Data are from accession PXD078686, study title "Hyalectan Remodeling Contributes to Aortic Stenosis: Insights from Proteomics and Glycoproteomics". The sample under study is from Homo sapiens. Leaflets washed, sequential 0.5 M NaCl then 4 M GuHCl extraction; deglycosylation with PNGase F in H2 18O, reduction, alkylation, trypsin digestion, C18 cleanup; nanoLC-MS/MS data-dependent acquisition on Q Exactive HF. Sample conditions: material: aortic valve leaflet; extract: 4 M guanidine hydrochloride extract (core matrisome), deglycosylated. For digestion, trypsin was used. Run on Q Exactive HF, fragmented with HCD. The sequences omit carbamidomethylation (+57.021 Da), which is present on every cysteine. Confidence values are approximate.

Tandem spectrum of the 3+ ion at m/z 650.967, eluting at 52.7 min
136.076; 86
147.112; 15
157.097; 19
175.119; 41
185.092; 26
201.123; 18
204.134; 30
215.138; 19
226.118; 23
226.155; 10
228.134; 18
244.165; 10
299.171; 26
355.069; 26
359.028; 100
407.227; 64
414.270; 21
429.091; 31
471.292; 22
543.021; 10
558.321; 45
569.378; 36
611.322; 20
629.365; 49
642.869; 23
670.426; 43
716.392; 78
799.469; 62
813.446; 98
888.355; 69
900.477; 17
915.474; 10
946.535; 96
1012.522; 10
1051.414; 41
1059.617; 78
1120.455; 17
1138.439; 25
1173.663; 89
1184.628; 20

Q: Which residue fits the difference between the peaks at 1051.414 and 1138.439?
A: Delta = 87.025; match: serine (S) (residue mass 87.032).

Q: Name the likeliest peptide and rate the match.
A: KPWDMDDYSPSASGPLGK (0.99)

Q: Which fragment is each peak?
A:
- y1, 147.112
- y2, 204.134
- y4, 414.270
- y5, 471.292
- y6, 558.321
- y7, 629.365
- y8, 716.392
- y9, 813.446
- y9^2, 407.227
- y10, 900.477
- b2, 226.155
- b7, 888.355
- b8, 1051.414
- b9, 1138.439
- int. SP-CO, 157.097
- int. SP, 185.092
- immonium Y, 136.076
Apparently also in the isolation window: KNLFETPILAR, 2+, precursor 651.38. Ions: y1 175.119, y5 569.378, y6 670.426, y7 799.469, y8 946.535, y9 1059.617, y10 1173.663